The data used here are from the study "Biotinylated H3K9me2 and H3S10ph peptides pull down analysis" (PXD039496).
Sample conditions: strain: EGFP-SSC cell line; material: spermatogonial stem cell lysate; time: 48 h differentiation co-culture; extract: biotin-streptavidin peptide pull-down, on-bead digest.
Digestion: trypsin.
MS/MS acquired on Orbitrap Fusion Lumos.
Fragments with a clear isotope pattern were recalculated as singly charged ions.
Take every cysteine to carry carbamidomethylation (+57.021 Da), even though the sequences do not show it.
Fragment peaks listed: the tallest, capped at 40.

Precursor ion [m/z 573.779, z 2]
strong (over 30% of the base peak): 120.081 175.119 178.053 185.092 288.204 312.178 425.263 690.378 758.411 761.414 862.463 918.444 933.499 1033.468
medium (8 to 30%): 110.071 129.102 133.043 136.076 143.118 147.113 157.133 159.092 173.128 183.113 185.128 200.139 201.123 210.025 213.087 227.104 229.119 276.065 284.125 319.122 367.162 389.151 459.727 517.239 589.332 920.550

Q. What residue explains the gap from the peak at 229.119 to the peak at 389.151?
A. Observed 160.032, residue mass 160.031, matched to cysteine (C) with carbamidomethylation.

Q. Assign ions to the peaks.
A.
- 758.411: y(5)
- 1033.468: y(7)
- 918.444: y(6)
- 175.119: y(1)
- 425.263: y(3)
- 312.178: y(2)
- 120.081: Imm-F
- 201.123: a(2)
- 517.239: y(7)^2
- 459.727: y(6)^2
- 229.119: b(2)
- 133.043: Imm-C(cam)
- 159.092: Imm-W
- 389.151: b(3)
- 110.071: Imm-H
- 276.065: DC internal

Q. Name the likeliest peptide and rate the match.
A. IDCWFLHR [confident]

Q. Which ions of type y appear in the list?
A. y1, y2, y3, y5, y6 and y7.

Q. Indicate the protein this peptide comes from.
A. Multifunctional protein CAD (Cad, B2RQC6), residues 832 to 839.